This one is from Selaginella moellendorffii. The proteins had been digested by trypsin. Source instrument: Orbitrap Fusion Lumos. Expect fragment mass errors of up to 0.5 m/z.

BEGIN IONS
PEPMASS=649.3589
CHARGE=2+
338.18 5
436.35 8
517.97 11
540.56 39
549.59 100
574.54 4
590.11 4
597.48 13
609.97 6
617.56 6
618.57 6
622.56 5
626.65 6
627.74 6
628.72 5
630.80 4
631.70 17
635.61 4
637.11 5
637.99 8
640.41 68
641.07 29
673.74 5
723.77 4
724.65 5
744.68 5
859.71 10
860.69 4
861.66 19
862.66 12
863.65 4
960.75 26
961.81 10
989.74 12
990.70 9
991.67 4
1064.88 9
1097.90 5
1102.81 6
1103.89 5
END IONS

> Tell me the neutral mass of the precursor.
1296.703 Da, obtained as 2 × (m/z − 1.00728).

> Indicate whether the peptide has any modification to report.
Modifications to report: none.

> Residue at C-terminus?
K = lysine.

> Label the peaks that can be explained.
549.59 (y10^2) | 640.41 (parent-18^2) | 540.56 (y10-18^2) | 960.75 (y9) | 597.48 (a6) | 961.81 (y9 13C) | 859.71 (y8) | 1064.88 (b10) | 744.68 (y7) | 1097.90 (y10) | 673.74 (y6) | 724.65 (b7) | 574.54 (y5) | 860.69 (y8 13C)

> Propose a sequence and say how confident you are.
TVHTDAVQLVSK
ID confidence: secure